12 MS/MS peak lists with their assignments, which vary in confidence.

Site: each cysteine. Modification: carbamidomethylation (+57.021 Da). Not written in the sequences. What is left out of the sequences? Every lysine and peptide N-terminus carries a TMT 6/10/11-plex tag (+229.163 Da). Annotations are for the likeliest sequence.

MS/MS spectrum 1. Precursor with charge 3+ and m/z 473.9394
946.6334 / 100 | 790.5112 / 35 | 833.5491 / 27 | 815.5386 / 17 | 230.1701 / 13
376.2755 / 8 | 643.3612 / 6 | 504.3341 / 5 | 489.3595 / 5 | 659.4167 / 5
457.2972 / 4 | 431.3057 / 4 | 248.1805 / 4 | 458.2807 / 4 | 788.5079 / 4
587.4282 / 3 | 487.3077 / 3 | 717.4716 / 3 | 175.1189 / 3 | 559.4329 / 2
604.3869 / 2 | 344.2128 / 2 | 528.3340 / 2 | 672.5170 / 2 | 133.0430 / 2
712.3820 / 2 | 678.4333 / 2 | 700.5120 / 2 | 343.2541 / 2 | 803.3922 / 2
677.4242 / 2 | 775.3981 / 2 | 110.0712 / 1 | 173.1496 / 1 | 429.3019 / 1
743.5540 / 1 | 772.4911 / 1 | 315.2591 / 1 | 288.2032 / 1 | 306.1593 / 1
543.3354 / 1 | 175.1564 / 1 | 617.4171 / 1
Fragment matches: 376.2755 [y1 +K]; 504.3341 [y2 +Q]; 617.4171 [y3 +L]; 344.2128 [b1 +N]; 457.2972 [b2 +L]; 528.3340 [b3 +A]; 643.3612 [b4 +D]; 803.3922 [b5 +C]; 487.3077 [y2-NH3]; 429.3019 [a2]; 775.3981 [a5]; 133.0430 [immonium C(cam)]; 230.1701 [tag ion]
Ranked matches: {"NLADCLQK": "90%"}

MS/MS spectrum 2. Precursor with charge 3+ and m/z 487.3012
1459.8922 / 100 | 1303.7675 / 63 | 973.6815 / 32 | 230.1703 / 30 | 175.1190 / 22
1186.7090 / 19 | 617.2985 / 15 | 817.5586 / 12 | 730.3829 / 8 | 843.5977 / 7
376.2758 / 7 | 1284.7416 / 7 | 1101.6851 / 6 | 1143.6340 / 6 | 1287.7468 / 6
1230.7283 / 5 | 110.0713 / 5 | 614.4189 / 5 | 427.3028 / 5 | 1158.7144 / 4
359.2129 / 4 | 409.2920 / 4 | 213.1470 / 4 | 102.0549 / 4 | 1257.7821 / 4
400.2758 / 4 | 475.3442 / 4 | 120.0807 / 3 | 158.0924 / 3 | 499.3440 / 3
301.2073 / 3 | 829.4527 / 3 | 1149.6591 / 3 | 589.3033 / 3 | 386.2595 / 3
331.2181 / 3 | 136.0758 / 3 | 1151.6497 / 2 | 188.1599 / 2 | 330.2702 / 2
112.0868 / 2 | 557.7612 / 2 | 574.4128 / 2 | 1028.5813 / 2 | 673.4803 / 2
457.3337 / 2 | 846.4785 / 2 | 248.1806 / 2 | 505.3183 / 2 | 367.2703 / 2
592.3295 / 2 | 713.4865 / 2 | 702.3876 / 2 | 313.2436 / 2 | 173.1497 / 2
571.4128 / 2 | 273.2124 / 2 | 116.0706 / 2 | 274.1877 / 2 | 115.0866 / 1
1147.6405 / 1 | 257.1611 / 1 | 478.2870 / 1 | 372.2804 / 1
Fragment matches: 175.1190 [y1 +R]; 274.1877 [y2 +V]; 843.5977 [y5 +LVK]; 1101.6851 [y7 +EE]; 359.2129 [b1 +E]; 617.2985 [b3 +EE]; 730.3829 [b4 +L]; 829.4527 [b5 +V]; 1186.7090 [b6 +K]; 158.0924 [y1-NH3]; 257.1611 [y2-NH3]; 614.4189 [y3-NH3]; 713.4865 [y4-NH3]; 331.2181 [a1]; 589.3033 [a3]; 702.3876 [a4]; 1158.7144 [a6]; 1459.8922 [precursor]; 102.0549 [immonium E]; 112.0868 [immonium R-NH3]; 230.1703 [tag ion]
Ranked matches: {"EEELVKVR": "99%"}

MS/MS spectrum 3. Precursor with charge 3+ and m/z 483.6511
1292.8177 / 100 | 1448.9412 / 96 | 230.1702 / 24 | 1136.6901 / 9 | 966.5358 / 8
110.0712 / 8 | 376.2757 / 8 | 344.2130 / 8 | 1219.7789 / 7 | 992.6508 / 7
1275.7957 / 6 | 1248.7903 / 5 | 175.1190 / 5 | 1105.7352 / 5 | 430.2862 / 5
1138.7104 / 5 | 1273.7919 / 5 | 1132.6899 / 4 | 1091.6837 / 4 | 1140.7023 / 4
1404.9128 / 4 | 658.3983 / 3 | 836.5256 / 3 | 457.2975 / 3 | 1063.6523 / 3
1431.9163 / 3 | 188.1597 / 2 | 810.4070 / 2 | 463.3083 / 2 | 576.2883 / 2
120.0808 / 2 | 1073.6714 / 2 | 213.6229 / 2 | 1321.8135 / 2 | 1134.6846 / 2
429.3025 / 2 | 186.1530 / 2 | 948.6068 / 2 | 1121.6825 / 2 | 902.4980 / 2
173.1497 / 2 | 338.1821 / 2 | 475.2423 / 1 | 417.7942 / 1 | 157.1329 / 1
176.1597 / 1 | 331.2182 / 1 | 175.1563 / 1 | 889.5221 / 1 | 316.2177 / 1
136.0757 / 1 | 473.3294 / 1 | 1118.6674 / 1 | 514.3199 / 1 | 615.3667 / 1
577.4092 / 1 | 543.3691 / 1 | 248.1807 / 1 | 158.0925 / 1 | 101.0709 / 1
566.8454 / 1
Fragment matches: 376.2757 [y1 +K]; 417.7942 [y3^2 +TK]; 992.6508 [y5 +GT]; 1105.7352 [y6 +L]; 344.2130 [b1 +N]; 457.2975 [b2 +L]; 514.3199 [b3 +G]; 615.3667 [b4 +T]; 1073.6714 [b6 +TK]; 316.2177 [a1]; 429.3025 [a2]; 1448.9412 [precursor]; 230.1702 [tag ion]
Ranked matches: {"NLGTTKK": "70%", "NIGTTKK": "15%"}

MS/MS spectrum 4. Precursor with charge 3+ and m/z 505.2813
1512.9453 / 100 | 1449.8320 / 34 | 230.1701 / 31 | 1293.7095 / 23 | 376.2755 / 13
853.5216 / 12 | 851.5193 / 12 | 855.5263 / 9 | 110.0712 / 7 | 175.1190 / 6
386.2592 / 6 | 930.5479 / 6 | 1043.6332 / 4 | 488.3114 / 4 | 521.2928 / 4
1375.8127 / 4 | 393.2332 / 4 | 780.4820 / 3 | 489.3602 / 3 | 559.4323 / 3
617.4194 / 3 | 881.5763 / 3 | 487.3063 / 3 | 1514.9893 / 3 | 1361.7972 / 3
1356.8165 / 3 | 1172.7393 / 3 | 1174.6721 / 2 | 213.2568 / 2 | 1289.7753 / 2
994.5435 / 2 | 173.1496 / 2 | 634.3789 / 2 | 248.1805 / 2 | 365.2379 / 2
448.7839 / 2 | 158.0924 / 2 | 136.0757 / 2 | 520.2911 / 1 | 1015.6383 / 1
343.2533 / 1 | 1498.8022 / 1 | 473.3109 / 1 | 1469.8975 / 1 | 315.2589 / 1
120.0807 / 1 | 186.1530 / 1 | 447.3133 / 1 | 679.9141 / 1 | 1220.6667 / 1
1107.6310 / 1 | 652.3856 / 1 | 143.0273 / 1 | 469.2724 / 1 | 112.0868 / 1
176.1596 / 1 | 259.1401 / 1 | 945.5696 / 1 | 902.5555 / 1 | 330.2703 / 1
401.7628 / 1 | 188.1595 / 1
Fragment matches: 175.1190 [y1 +R]; 520.2911 [y4 +IMT]; 994.5435 [b4]; 1107.6310 [b5 +I]; 158.0924 [y1-NH3]; 259.1401 [y2-NH3]; 930.5479 [b4-CH4SO]; 1043.6332 [b5-CH4SO]; 1174.6721 [b6-CH4SO]; 1220.6667 [b6-H2O]; 559.4323 [a1]; 112.0868 [immonium R-NH3]; 230.1701 [tag ion]
Ranked matches: {"KM[+15.9949]MEIMTR": "50%", "KMM[+15.9949]EIMTR": "40%"}

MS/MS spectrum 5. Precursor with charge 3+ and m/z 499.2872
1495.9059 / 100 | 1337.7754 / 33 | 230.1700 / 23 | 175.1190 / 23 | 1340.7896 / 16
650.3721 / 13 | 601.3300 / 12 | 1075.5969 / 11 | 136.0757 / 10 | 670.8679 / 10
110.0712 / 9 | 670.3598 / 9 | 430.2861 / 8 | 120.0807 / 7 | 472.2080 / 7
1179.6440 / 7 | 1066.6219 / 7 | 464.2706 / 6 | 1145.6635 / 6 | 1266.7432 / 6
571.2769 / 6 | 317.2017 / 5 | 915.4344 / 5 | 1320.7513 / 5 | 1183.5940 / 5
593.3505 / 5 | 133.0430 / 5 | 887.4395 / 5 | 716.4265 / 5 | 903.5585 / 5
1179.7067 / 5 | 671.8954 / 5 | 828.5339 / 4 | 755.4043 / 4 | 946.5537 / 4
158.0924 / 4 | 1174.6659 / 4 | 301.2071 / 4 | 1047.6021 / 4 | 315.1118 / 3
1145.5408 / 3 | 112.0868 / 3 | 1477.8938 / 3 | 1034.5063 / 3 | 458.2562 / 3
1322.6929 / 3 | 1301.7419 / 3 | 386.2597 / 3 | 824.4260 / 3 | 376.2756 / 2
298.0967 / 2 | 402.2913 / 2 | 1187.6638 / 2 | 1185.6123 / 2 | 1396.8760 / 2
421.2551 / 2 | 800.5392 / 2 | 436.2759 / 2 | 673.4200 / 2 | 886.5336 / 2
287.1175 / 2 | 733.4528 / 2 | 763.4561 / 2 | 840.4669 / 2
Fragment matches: 175.1190 [y1 +R]; 421.2551 [y3 +VF]; 458.2562 [b3 +GGN]; 946.5537 [b5 +MK]; 1075.5969 [b6 +E]; 1174.6659 [b7 +V]; 158.0924 [y1-NH3]; 1047.6021 [a6]; 112.0868 [immonium R-NH3]; 120.0807 [immonium F]; 230.1700 [tag ion]
Ranked matches: {"GGNMKEVFR": "90%"}

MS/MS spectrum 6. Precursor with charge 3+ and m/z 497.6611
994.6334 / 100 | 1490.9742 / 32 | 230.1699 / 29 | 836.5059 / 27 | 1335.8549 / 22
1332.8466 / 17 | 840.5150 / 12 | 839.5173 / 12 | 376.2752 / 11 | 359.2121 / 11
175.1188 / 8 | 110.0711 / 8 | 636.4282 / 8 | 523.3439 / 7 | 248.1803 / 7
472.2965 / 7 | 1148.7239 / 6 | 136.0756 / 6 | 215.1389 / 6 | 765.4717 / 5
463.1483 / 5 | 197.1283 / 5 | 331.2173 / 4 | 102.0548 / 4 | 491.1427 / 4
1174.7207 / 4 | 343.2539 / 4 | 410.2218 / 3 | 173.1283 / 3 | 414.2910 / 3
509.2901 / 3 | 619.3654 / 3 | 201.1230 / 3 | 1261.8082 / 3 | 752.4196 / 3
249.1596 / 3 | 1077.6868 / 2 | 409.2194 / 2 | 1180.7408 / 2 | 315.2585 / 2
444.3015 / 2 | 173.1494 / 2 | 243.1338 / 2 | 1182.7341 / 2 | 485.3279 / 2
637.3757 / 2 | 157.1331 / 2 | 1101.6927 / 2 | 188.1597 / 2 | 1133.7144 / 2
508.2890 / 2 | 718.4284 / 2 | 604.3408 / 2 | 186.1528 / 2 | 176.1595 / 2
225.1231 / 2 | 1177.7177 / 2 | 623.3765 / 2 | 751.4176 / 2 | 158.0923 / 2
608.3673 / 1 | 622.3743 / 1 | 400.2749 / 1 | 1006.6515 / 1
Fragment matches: 376.2752 [y1 +K]; 1006.6515 [y4 +LCK]; 1077.6868 [y5 +A]; 1148.7239 [y6 +A]; 343.2539 [b1 +L]; 414.2910 [b2 +A]; 485.3279 [b3 +A]; 315.2585 [a1]; 1490.9742 [precursor]; 230.1699 [tag ion]
Ranked matches: {"LAALCKK": "90%"}

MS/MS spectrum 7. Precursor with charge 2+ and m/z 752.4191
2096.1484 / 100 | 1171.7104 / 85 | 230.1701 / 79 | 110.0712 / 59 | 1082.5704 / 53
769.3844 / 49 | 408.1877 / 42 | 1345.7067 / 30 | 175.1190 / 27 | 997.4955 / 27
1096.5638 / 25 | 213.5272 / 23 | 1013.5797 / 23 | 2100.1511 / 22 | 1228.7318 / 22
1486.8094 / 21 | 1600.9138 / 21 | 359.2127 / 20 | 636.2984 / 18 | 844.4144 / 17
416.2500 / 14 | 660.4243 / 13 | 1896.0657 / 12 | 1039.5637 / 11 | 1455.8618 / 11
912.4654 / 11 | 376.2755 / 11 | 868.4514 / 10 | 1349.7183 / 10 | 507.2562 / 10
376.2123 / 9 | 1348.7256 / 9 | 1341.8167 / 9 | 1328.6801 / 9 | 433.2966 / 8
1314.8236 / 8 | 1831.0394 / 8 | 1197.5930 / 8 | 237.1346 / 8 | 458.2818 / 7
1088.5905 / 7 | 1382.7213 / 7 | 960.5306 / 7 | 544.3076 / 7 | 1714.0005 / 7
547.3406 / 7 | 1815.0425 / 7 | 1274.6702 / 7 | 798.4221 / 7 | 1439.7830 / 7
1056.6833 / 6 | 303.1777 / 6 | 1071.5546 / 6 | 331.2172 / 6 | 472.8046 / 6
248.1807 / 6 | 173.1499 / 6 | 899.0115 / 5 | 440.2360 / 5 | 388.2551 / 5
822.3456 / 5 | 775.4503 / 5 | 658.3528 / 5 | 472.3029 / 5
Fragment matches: 376.2755 [y1 +K]; 433.2966 [y2 +G]; 547.3406 [y3 +N]; 660.4243 [y4 +L]; 775.4503 [y5 +D]; 960.5306 [y7 +NA]; 1088.5905 [y8 +Q]; 416.2500 [b1 +W]; 544.3076 [b2 +Q]; 658.3528 [b3 +N]; 844.4144 [b5 +AD]; 388.2551 [a1]; 230.1701 [tag ion]
Ranked matches: {"WQNADLNGK": "90%"}

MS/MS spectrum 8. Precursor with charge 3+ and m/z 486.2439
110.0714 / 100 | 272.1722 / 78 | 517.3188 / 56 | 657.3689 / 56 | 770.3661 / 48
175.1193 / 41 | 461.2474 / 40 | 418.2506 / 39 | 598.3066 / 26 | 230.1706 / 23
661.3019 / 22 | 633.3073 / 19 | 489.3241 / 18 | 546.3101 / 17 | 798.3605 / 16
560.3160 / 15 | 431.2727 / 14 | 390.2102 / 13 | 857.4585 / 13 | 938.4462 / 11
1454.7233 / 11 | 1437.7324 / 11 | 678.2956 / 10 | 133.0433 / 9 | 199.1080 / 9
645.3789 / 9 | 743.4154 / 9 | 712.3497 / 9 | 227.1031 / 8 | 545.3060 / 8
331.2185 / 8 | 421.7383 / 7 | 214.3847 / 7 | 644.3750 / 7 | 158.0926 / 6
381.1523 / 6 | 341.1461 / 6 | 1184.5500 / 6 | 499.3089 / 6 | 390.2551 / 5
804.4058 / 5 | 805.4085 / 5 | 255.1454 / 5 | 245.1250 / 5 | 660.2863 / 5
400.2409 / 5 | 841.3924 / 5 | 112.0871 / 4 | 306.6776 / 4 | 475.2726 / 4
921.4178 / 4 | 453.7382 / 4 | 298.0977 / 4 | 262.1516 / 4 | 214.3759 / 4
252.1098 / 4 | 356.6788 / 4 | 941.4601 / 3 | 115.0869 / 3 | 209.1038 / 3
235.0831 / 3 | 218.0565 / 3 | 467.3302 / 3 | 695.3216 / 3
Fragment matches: 175.1193 [y1 +R]; 272.1722 [y2 +P]; 331.2185 [b1 +T]; 418.2506 [b2 +S]; 475.2726 [b3 +G]; 546.3101 [b4 +A]; 645.3789 [b5 +V]; 805.4085 [b6 +C]; 158.0926 [y1-NH3]; 255.1454 [y2-NH3]; 400.2409 [b2-H2O]; 390.2551 [a2]; 341.1461 [QDP internal]; 381.1523 [HQD internal]; 110.0714 [immonium H]; 112.0871 [immonium R-NH3]; 133.0433 [immonium C(cam)]; 230.1706 [tag ion]
Ranked matches: {"TSGAVCHQDPR": "99%"}

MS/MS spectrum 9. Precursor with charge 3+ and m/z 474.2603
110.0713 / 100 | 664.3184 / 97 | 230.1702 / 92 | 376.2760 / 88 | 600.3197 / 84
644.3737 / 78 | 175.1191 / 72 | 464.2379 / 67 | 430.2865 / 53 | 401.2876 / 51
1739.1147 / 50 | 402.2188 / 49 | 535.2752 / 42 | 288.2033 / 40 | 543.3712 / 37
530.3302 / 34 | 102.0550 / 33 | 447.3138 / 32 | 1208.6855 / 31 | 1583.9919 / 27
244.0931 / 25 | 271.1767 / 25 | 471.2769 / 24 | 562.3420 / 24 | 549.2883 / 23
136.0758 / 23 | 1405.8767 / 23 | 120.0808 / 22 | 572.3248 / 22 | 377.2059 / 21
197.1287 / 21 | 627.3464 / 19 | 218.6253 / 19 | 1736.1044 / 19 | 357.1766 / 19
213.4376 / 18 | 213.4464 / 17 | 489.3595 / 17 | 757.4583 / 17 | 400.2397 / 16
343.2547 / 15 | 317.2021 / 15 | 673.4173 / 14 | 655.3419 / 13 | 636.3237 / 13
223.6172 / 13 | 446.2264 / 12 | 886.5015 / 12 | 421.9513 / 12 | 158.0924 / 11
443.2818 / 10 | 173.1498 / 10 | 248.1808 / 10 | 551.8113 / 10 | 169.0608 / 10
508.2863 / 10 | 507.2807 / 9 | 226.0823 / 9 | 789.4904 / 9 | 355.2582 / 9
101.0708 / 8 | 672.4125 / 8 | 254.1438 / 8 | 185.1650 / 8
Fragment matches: 175.1191 [y1 +R]; 288.2033 [y2 +I]; 401.2876 [y3 +I]; 530.3302 [y4 +E]; 644.3737 [y5 +N]; 757.4583 [y6 +I]; 886.5015 [y7 +E]; 377.2059 [b1 +M[+15.9949]]; 464.2379 [b2 +S]; 535.2752 [b3 +A]; 664.3184 [b4 +E]; 158.0924 [y1-NH3]; 271.1767 [y2-NH3]; 627.3464 [y5-NH3]; 400.2397 [b2-CH4SO]; 446.2264 [b2-H2O]; 471.2769 [b3-CH4SO]; 600.3197 [b4-CH4SO]; 507.2807 [a3]; 636.3237 [a4]; 357.1766 [EIN internal]; 102.0550 [immonium E]; 230.1702 [tag ion]
Ranked matches: {"M[+15.9949]SAEINEIIR": "99%"}

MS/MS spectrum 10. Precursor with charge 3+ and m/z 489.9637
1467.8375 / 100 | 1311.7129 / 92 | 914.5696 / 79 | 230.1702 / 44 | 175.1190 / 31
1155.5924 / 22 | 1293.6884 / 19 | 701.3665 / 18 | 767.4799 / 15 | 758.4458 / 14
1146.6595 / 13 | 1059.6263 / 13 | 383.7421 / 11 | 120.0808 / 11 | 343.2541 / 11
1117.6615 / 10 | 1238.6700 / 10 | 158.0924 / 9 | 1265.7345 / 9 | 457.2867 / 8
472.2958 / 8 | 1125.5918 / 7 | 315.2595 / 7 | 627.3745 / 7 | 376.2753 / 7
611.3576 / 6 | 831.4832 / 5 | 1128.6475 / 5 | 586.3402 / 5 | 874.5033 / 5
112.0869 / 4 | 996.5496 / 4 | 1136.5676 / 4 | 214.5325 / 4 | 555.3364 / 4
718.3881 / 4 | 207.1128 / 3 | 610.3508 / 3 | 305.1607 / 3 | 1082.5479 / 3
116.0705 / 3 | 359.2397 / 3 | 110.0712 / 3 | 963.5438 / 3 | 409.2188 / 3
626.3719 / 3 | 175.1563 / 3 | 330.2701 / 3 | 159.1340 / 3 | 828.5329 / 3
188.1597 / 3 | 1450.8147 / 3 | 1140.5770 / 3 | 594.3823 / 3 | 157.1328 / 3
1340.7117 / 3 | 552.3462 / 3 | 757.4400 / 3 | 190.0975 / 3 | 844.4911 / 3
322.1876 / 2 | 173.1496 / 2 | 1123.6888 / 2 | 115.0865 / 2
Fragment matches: 376.2753 [y1 +K]; 594.3823 [y3 +AF]; 1123.6888 [y6 +GKD]; 874.5033 [b4]; 120.0808 [immonium F]; 230.1702 [tag ion]
Ranked matches: {"DGKDAFK": "85%", "none of these": "15%"}

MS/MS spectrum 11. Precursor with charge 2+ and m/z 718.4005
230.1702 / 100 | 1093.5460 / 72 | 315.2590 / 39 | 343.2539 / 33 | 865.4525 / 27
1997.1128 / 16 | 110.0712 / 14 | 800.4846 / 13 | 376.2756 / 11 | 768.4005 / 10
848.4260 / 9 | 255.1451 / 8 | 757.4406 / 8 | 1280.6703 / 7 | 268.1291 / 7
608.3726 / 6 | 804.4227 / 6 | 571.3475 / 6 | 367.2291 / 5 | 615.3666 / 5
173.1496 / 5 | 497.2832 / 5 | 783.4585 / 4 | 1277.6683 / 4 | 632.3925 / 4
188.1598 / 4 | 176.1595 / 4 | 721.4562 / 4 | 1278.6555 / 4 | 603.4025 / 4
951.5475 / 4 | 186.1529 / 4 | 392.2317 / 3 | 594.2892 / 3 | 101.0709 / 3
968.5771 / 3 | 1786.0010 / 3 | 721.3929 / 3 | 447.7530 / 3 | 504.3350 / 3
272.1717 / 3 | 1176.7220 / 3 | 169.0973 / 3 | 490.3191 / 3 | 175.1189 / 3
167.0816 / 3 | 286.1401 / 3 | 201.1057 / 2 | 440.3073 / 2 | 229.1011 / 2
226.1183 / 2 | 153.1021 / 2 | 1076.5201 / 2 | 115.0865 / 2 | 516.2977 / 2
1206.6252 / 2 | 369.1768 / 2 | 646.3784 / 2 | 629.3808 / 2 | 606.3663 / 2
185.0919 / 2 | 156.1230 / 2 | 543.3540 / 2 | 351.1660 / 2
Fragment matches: 175.1189 [y1 +R]; 272.1717 [y2 +P]; 497.2832 [y4 +PQ]; 768.4005 [y7 +PSS]; 865.4525 [y8 +P]; 1093.5460 [y10 +PM]; 343.2539 [b1 +I]; 440.3073 [b2 +P]; 571.3475 [b3 +M]; 255.1451 [y2-NH3]; 848.4260 [y8-NH3]; 1076.5201 [y10-NH3]; 315.2590 [a1]; 543.3540 [a3]; 167.0816 [PS-H2O internal]; 185.0919 [PS internal]; 201.1057 [PM-CO internal]; 226.1183 [PQ internal]; 229.1011 [PM internal]; 369.1768 [PPSS internal]; 594.2892 [PPSSPQ internal]; 101.0709 [immonium Q]; 230.1702 [tag ion]
Ranked matches: {"IPMPPSSPQPR": "99%"}

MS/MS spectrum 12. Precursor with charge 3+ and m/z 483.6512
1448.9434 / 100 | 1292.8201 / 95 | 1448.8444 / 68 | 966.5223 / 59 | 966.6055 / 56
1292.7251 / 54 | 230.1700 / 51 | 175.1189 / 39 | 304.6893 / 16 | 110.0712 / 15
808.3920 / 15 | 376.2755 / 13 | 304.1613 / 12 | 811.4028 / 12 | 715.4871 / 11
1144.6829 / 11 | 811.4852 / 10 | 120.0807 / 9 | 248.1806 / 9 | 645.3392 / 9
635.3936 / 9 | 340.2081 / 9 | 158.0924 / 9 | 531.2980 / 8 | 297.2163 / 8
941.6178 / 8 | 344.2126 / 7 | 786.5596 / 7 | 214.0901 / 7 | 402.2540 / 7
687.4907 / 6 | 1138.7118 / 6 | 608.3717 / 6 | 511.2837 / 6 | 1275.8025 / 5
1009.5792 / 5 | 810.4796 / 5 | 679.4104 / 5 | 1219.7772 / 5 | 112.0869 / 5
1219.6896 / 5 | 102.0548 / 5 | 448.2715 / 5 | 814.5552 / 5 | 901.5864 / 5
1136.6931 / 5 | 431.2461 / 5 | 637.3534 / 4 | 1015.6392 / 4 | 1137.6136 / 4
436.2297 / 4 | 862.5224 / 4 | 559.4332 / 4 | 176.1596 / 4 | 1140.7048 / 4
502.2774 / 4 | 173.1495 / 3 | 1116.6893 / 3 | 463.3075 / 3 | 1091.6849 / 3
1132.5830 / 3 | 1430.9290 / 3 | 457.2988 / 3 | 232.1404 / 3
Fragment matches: 376.2755 [y1 +K]; 635.3936 [y4 +SAT]; 862.5224 [y6 +QV]; 715.4871 [b2 +KQ]; 814.5552 [b3 +V]; 901.5864 [b4 +S]; 559.4332 [a1]; 687.4907 [a2]; 786.5596 [a3]; 1448.9434 [precursor]; 230.1700 [tag ion]
Ranked matches: {"KQVSATK": "90%"}

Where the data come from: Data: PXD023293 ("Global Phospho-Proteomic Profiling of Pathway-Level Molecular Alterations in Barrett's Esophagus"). This one is from Homo sapiens. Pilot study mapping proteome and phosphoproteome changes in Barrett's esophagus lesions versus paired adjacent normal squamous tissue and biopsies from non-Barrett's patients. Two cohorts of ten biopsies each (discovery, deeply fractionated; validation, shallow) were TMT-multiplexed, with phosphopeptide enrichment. The digesting enzyme was trypsin. What were the spectra measured on? Q Exactive HF-X. Peaks come from MaxQuant's processed lists, in which most multiply charged fragments are given as 1+.